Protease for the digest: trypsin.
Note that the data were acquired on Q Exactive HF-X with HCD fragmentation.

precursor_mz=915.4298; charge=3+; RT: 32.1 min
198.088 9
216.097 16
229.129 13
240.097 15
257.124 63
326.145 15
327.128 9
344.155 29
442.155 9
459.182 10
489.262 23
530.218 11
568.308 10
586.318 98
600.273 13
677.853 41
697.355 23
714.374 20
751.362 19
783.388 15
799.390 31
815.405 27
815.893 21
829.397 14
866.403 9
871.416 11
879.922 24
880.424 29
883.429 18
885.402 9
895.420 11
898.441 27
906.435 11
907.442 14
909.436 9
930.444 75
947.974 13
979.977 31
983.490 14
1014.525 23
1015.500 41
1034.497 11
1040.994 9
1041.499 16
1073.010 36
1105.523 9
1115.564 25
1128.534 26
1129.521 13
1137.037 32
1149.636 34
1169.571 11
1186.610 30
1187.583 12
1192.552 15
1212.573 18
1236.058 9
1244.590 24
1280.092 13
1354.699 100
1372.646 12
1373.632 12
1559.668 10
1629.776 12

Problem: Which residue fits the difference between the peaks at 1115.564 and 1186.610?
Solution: The residue mass of alanine (A) is 71.037, which matches the gap of 71.046.

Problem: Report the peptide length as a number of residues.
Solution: 28 residues long.

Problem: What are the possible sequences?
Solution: NAASQQDAVTEGAM(+15.99)PAATGKDQPPSTGK - 0.99

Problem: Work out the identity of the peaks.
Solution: internal SQ-H2O = 198.088 | internal SQ = 216.097 | a3 = 229.129 | b3-NH3 = 240.097 | b3 = 257.124 | b4-H2O = 326.145 | b4-NH3 = 327.128 | b4 = 344.155 | internal SQQD = 459.182 | y5 = 489.262 | y6-H2O = 568.308 | y6 = 586.318 | b6 = 600.273 | y14²⁺ = 677.853 | y7-NH3 = 697.355 | y7 = 714.374 | y15²⁺ = 751.362 | y17²⁺ = 815.405 | y8 = 829.397 | y18-NH3²⁺ = 871.416 | y18²⁺ = 879.922 | y18²⁺+i = 880.424 | b9 = 885.402 | y19-CH4SO²⁺ = 898.441 | precursor-H2O³⁺ = 909.436 | y19²⁺ = 930.444 | y20-CH4SO²⁺ = 947.974 | y20²⁺ = 979.977 | y21-CH4SO²⁺ = 983.490 | y10 = 1014.525 | y21²⁺ = 1015.500 | y22²⁺ = 1073.010 | y11 = 1115.564 | b23²⁺ = 1128.534 | y23²⁺ = 1137.037 | y12-NH3 = 1169.571 | y12 = 1186.610 | y24-NH3²⁺ = 1192.552 | y25-NH3²⁺ = 1236.058 | y25²⁺ = 1244.590 | y26²⁺ = 1280.092 | y14 = 1354.699 | precursor²⁺ = 1372.646 | y17 = 1629.776